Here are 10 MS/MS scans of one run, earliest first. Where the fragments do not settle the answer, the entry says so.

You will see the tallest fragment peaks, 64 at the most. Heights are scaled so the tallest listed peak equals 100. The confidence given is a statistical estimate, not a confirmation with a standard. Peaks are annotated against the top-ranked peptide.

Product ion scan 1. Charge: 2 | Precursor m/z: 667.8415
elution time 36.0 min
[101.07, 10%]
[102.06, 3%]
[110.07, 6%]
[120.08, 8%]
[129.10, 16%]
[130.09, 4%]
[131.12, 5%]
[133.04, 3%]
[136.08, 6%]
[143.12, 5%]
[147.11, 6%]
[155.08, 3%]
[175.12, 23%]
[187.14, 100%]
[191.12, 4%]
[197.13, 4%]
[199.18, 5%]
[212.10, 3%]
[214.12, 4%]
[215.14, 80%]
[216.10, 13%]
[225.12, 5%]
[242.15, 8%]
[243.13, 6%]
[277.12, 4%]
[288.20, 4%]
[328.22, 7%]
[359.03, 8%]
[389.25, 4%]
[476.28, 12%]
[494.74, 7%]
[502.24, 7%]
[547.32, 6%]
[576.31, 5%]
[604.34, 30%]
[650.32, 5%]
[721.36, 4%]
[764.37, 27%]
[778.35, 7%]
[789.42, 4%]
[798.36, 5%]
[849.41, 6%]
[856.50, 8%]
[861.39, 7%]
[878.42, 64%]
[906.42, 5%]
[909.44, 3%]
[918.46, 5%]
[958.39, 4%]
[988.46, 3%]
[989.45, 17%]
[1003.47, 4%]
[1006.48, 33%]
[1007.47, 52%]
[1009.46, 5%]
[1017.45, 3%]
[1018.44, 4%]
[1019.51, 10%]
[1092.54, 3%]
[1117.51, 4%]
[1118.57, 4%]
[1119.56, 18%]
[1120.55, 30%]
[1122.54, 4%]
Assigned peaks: {"y1": 175.12, "y2": 288.20, "y3": 389.25, "y4": 476.28, "y5": 547.32, "y6": 604.34, "y7": 764.37, "y8": 878.42, "y9": 1007.47, "y10": 1120.55, "b2": 215.14, "b3": 328.22, "y8-NH3": 861.39, "y9-H2O": 989.45, "b2-H2O": 197.13, "a2": 187.14, "int GAS": 216.10, "int IQ[Deamidated]": 243.13, "immonium C(cam)": 133.04}
Candidate peptides:
1. TLIQ[Deamidated]NC[Carbamidomethyl]GASTIR | 60%
2. TLIQNC[Carbamidomethyl]GASTIR as its M+1 isotope | 40%
A deamidated peptide is hard to tell from a heavier isotope of the unmodified one.

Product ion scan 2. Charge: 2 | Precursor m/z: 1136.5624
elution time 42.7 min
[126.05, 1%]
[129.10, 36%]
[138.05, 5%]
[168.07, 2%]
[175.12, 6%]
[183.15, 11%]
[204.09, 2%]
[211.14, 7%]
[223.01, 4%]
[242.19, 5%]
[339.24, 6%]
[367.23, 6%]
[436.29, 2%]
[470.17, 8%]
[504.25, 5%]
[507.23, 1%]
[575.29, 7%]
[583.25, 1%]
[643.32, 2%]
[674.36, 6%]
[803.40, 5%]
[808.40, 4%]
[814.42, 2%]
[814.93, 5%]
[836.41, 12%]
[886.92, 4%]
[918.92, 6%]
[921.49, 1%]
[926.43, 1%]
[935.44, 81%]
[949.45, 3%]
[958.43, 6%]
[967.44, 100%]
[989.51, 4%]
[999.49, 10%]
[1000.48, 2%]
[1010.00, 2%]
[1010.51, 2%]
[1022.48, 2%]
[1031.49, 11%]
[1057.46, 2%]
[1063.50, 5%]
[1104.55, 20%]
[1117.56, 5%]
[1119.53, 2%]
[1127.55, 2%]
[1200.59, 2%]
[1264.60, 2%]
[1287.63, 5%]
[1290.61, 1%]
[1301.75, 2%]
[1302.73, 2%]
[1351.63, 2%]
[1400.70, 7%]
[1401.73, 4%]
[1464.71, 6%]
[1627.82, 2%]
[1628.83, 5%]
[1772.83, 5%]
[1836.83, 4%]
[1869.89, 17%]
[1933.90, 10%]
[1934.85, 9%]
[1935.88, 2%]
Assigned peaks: {"y1": 175.12, "y6": 504.25, "y7": 575.29, "y8": 674.36, "y9": 803.40, "y11": 989.51, "y12": 1117.56, "y13": 1264.60, "y14": 1351.63, "y15": 1464.71, "y18": 1836.83, "y18^2": 918.92, "y19^2": 967.44, "y20^2": 1031.49, "b2": 211.14, "b3": 339.24, "b4": 436.29, "b7": 808.40, "b8": 921.49, "y14-CH4SO": 1287.63, "y18-CH4SO": 1772.83, "y18-CH4SO^2": 886.92, "y19-CH4SO": 1869.89, "y19-CH4SO^2": 935.44, "y19-H2O^2": 958.43, "y20-CH4SO^2": 999.49, "y20-H2O^2": 1022.48, "a2": 183.15, "prec-CH4SO^2": 1104.55, "prec-H2O^2": 1127.55, "int LK": 242.19, "int PPC[Carbamidomethyl]D": 470.17, "int PPC[Carbamidomethyl]DL": 583.25}
Candidate peptides:
1. PLKPPC[Carbamidomethyl]DLSM[Oxidation]QSVEVAGSGGAR | 99%

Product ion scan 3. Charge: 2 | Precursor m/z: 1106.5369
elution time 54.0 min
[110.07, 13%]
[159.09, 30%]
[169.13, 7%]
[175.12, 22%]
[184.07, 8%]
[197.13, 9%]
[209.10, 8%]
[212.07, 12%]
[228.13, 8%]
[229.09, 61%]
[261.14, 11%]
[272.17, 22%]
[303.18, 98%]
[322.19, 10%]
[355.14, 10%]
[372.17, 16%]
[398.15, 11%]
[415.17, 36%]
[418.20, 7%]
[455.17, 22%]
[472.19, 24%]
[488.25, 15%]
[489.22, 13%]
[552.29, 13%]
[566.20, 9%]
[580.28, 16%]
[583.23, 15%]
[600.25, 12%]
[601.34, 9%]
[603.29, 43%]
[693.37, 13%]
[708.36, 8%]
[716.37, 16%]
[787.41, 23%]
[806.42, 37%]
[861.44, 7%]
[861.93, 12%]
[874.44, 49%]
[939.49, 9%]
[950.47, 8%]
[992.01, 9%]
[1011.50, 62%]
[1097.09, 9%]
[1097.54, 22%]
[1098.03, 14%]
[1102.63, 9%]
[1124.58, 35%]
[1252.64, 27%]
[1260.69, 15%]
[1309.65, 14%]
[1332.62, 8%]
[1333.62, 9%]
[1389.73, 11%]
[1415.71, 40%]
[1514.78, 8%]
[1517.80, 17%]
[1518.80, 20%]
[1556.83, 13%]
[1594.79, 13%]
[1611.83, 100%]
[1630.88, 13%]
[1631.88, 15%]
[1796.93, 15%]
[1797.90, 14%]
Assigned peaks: {"y1": 175.12, "y2": 303.18, "y3": 418.20, "y5": 603.29, "y6": 716.37, "y7": 787.41, "y8": 874.44, "y9": 1011.50, "y10": 1124.58, "y11": 1252.64, "y12": 1415.71, "y12^2": 708.36, "y13": 1514.78, "y14": 1611.83, "y14^2": 806.42, "y17^2": 992.01, "b2": 229.09, "b3": 415.17, "b4": 472.19, "b5": 600.25, "y14-NH3": 1594.79, "y15-H2O^2": 861.44, "y15-NH3^2": 861.93, "b2-NH3": 212.07, "b3-NH3": 398.15, "b4-NH3": 455.17, "b5-NH3": 583.23, "int PV-CO": 169.13, "int PV": 197.13, "int WGQ": 372.17, "int QPVY": 488.25, "immonium H": 110.07, "immonium W": 159.09}
Candidate peptides:
1. NNWGQPVYQLHSAIGQDQR as its M+1 isotope | 90%

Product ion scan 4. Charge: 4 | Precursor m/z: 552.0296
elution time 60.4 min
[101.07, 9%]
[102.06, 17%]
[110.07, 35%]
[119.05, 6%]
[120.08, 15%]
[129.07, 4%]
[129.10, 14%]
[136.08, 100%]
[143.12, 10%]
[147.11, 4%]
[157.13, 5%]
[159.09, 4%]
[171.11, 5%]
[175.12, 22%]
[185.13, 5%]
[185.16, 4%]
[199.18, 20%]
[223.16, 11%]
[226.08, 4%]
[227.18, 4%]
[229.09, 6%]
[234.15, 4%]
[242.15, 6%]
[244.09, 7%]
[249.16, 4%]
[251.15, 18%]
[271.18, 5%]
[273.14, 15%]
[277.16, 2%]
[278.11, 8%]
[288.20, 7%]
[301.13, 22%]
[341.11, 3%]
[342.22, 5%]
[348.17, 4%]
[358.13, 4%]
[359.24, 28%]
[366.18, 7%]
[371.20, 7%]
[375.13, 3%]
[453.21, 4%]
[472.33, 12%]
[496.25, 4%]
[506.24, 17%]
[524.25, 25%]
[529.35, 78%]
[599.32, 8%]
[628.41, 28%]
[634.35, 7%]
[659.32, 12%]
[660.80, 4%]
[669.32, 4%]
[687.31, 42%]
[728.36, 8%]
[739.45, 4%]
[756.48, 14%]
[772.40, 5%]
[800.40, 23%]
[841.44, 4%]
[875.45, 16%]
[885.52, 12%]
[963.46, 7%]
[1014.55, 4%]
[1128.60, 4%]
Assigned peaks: {"y1": 175.12, "y2": 288.20, "y3": 359.24, "y4": 472.33, "y5": 529.35, "y6": 628.41, "y7": 756.48, "y8": 885.52, "y9": 1014.55, "y10": 1128.60, "b2": 251.15, "b3": 366.18, "b4": 453.21, "b5": 524.25, "b6": 687.31, "b7": 800.40, "b8": 963.46, "b11^2": 660.80, "y2-NH3": 271.18, "y3-NH3": 342.22, "y7-NH3": 739.45, "b3-H2O": 348.17, "b5-H2O": 506.24, "a2": 223.16, "a5": 496.25, "a6": 659.32, "a7": 772.40, "int GL-CO": 143.12, "int LA-CO": 157.13, "int GL": 171.11, "int LA": 185.13, "int NE-H2O": 226.08, "int NN": 229.09, "int GLA": 242.15, "int NE": 244.09, "int YL-CO": 249.16, "int YL": 277.16, "int YN": 278.11, "int NNE": 358.13, "immonium Q": 101.07, "immonium E": 102.06, "immonium H": 110.07, "immonium Y": 136.08}
Candidate peptides:
1. HIDSAYLYNNEEQVGLAIR | 99%
Looks chimeric with: HYPSLADKYESALEDLHSK (4+), giving y1 147.11, y2 234.15, b2 301.13, y3 371.20, y5 599.32, y6 728.36, y7 841.44

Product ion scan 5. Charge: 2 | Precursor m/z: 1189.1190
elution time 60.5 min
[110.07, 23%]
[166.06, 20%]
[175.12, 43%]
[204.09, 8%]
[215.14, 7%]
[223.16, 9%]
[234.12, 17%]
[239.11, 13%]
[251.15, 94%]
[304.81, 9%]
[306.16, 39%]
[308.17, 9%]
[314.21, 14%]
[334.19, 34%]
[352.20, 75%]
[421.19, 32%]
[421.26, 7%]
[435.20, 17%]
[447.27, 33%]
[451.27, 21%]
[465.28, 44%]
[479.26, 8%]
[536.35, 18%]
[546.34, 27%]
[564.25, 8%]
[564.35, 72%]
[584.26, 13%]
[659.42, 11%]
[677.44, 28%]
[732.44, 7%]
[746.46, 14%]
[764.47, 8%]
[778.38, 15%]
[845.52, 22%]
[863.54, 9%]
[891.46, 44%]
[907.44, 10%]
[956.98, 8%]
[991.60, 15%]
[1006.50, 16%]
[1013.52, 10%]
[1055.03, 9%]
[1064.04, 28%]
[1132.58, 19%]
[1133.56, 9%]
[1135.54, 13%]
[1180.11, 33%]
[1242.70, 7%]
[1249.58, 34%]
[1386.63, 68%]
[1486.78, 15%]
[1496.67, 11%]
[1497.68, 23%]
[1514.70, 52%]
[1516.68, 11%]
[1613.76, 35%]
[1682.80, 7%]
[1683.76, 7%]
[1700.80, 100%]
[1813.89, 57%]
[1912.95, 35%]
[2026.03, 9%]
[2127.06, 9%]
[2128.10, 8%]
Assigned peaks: {"y1": 175.12, "y2": 306.16, "y3": 435.20, "y4": 564.25, "y6": 778.38, "y7": 891.46, "y8": 1006.50, "y9": 1135.54, "y10": 1249.58, "y11": 1386.63, "y12": 1514.70, "y13": 1613.76, "y14": 1700.80, "y15": 1813.89, "y15^2": 907.44, "y16": 1912.95, "y16^2": 956.98, "y17": 2026.03, "y17^2": 1013.52, "y18": 2127.06, "y18^2": 1064.04, "y19^2": 1132.58, "b2": 251.15, "b3": 352.20, "b4": 465.28, "b5": 564.35, "b6": 677.44, "b7": 764.47, "b8": 863.54, "b9": 991.60, "b11": 1242.70, "b13": 1486.78, "y12-H2O": 1496.67, "y12-NH3": 1497.68, "y14-H2O": 1682.80, "y14-NH3": 1683.76, "y18-H2O^2": 1055.03, "b3-H2O": 334.19, "b4-H2O": 447.27, "b5-H2O": 546.34, "b6-H2O": 659.42, "b7-H2O": 746.46, "b8-H2O": 845.52, "a2": 223.16, "a5": 536.35, "prec-H2O^2": 1180.11, "int TI": 215.14, "int HT": 239.11, "int TIV": 314.21, "int HTIV": 451.27, "immonium H": 110.07}
Candidate peptides:
1. IHTIVISVQHNEDITLEEMR | 99%

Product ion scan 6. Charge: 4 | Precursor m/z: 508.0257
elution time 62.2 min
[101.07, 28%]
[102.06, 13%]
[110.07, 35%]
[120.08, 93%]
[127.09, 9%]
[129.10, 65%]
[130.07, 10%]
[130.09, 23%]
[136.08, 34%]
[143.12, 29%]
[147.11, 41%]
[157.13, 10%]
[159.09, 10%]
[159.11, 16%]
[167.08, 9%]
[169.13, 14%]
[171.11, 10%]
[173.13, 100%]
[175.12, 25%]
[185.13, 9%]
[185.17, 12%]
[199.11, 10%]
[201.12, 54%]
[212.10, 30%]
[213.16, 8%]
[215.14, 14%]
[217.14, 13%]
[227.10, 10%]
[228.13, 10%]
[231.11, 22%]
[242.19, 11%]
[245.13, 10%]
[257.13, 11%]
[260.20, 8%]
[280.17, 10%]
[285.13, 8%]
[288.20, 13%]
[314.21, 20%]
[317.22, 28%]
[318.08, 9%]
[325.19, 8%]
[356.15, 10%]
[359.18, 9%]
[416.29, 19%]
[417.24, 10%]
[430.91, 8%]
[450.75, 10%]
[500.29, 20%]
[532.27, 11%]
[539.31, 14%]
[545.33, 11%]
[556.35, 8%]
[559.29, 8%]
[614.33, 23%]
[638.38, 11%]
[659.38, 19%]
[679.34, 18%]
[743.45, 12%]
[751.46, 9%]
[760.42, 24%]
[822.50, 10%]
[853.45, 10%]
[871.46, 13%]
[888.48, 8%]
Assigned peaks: {"y1": 147.11, "y2": 260.20, "y3": 317.22, "y3^2": 159.11, "y4": 416.29, "y5": 545.33, "y6": 659.38, "y7": 760.42, "y8": 888.48, "b2": 201.12, "b3": 314.21, "b5": 559.29, "y1-H2O": 129.10, "y1-NH3": 130.09, "y2-H2O": 242.19, "y8-NH3": 871.46, "a2": 173.13, "int PNI": 325.19, "int LMN": 359.18, "immonium Q": 101.07, "immonium E": 102.06}
Candidate peptides:
1. TVLMNPNIASVQTNEVGLK as its M+1 isotope | 90%

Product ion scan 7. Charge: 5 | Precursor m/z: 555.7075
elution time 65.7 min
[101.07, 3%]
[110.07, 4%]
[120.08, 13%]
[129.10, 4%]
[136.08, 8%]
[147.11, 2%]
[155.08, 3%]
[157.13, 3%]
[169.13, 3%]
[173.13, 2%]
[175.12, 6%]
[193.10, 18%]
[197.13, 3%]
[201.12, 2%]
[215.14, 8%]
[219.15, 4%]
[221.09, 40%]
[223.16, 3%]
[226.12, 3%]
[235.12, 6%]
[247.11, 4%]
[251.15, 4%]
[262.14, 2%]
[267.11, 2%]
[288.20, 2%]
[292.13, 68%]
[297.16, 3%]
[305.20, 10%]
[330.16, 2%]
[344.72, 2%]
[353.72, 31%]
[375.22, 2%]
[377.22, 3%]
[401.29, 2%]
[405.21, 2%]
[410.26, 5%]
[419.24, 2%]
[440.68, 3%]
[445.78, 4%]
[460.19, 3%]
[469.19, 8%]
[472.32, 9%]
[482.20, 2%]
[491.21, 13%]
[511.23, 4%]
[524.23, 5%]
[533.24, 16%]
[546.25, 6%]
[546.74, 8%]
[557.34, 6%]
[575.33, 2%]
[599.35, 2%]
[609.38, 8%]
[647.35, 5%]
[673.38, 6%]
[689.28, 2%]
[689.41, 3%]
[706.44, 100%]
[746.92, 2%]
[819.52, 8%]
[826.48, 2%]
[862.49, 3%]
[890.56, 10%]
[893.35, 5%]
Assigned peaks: {"y1": 147.11, "y9^2": 575.33, "y11^2": 673.38, "y12^2": 746.92, "b2": 267.11, "b6": 647.35, "y1-H2O": 129.10, "immonium Q": 101.07, "immonium H": 110.07, "immonium F": 120.08}
Candidate peptides:
1. EHPVLALPGAPAQFPVLEEHRPLQK as its M+1 isotope | 70%
2. EHPVLALPGAPAQ[Deamidated]FPVLEEHRPLQK | 20%
A deamidated peptide is hard to tell from a heavier isotope of the unmodified one.

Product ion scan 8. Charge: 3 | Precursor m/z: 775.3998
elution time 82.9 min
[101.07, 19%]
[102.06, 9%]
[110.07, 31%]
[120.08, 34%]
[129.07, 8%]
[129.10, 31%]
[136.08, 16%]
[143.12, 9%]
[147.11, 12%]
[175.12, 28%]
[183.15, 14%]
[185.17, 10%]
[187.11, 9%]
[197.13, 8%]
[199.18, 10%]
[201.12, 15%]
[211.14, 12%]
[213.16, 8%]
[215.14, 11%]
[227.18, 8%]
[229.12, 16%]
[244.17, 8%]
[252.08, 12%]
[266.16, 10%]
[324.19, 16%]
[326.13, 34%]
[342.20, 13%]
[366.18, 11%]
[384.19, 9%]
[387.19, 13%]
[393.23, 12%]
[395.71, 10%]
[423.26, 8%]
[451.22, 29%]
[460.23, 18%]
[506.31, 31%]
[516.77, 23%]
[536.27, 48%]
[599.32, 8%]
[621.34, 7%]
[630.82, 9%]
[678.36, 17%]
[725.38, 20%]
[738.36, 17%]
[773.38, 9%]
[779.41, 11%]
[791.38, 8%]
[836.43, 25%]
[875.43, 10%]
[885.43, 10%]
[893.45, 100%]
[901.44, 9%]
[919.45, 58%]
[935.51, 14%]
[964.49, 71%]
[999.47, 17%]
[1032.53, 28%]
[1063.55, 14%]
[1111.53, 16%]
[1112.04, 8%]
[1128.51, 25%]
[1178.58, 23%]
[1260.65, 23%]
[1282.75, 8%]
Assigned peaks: {"y1": 175.12, "y3": 393.23, "y4": 506.31, "y5": 621.34, "y6": 678.36, "y7": 779.41, "y8": 836.43, "y9": 893.45, "y10": 964.49, "y11": 1063.55, "y12": 1178.58, "y9-H2O": 875.43, "int LLD": 342.20, "int PGTQ": 384.19, "immonium Q": 101.07, "immonium H": 110.07, "immonium F": 120.08}
Candidate peptides:
1. [Acetyl]-M[Oxidation]HPLPGTQLLDVAGGTGDIAFR | 90%

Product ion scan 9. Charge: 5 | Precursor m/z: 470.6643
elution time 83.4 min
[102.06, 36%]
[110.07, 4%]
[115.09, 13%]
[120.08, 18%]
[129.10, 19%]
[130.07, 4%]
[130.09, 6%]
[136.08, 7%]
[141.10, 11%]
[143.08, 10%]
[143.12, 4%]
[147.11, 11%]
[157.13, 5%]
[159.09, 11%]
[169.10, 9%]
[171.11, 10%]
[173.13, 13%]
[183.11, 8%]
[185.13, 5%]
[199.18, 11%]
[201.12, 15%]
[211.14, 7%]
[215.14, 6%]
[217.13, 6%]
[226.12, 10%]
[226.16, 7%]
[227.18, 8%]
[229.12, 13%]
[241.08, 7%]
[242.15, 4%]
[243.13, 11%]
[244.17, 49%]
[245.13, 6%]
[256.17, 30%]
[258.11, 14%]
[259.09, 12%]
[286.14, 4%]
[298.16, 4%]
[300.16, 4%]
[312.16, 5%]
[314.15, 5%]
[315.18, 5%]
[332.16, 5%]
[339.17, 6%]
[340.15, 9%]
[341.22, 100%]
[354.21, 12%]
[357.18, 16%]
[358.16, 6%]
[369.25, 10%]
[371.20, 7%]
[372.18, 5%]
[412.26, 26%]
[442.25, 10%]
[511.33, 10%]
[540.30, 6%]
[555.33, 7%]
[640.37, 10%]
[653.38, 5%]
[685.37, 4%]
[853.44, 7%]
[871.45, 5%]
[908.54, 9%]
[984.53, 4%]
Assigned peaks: {"y1": 147.11, "y2": 244.17, "y3": 341.22, "y3^2": 171.11, "y4": 412.26, "y5": 511.33, "y6": 640.37, "y20^5": 442.25, "b2": 143.08, "b3": 256.17, "b4": 369.25, "b5": 555.33, "b9": 908.54, "y1-H2O": 129.10, "y1-NH3": 130.09, "y2-H2O": 226.16, "a2": 115.09, "int AP-CO": 141.10, "int AI-CO": 157.13, "int AP": 169.10, "int SI-CO": 173.13, "int SI-H2O": 183.11, "int AI": 185.13, "int IL-CO": 199.18, "int SI": 201.12, "int IE-CO": 215.14, "int PF-CO": 217.13, "int PGA": 226.12, "int IL": 227.18, "int EV": 229.12, "int EE-H2O": 241.08, "int IE": 243.13, "int PF": 245.13, "int EE": 259.09, "int PFS-H2O": 314.15, "int WK": 315.18, "int PFS": 332.16, "int EEV-H2O": 340.15, "int KPGA": 354.21, "int EEV": 358.16, "int IEE": 372.18, "immonium E": 102.06, "immonium F": 120.08, "immonium W": 159.09}
Candidate peptides:
1. AAILWKPGAPFSIEEVEVAPPK | 99%

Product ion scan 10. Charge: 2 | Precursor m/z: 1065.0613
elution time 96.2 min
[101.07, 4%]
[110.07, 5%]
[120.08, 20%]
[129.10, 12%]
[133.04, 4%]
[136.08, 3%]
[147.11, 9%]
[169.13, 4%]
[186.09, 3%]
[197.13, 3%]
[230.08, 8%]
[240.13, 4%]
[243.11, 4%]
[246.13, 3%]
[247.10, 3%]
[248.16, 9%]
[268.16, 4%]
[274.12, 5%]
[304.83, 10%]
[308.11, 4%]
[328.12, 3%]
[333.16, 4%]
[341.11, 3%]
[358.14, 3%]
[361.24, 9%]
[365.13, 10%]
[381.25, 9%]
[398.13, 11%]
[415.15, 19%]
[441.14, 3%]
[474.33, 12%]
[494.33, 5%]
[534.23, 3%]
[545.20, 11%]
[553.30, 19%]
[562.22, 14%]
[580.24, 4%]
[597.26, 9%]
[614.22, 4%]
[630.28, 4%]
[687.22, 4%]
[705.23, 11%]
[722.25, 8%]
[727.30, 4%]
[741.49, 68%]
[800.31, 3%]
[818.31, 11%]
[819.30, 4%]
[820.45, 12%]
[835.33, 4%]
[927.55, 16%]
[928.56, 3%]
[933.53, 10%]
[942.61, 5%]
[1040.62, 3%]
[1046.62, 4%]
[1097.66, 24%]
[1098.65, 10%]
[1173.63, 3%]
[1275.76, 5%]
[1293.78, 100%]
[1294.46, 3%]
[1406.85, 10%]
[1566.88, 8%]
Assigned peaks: {"y1": 147.11, "y2": 248.16, "y3": 361.24, "y4": 474.33, "y7": 741.49, "y9": 927.55, "y10": 1040.62, "y11": 1097.66, "y13": 1293.78, "y14": 1406.85, "y15": 1566.88, "b2": 230.08, "b3": 358.14, "b4": 415.15, "b5": 562.22, "b6": 722.25, "b7": 835.33, "y1-H2O": 129.10, "y13-H2O": 1275.76, "b3-NH3": 341.11, "b4-NH3": 398.13, "b5-NH3": 545.20, "b6-NH3": 705.23, "b7-NH3": 818.31, "a5": 534.23, "int PV-CO": 169.13, "int QG": 186.09, "int PV": 197.13, "int NQ": 243.11, "int C[Carbamidomethyl]I-CO": 246.13, "int PGL": 268.16, "int C[Carbamidomethyl]I": 274.12, "int FC[Carbamidomethyl]": 308.11, "int QGF": 333.16, "int GFC[Carbamidomethyl]": 365.13, "int PGLL": 381.25, "int PGLLL": 494.33, "int PVGLGE": 553.30, "immonium Q": 101.07, "immonium F": 120.08, "immonium C(cam)": 133.04}
Candidate peptides:
1. DNQGFC[Carbamidomethyl]IPVGLGEPGLLLTK as its M+1 isotope | 90%

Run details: Taxonomy: Homo sapiens. The sample: material: liver tissue; method: LC-MS/MS, Q Exactive HF. Peptides were produced with trypsin as the protease. Ion dissociation was performed by HCD.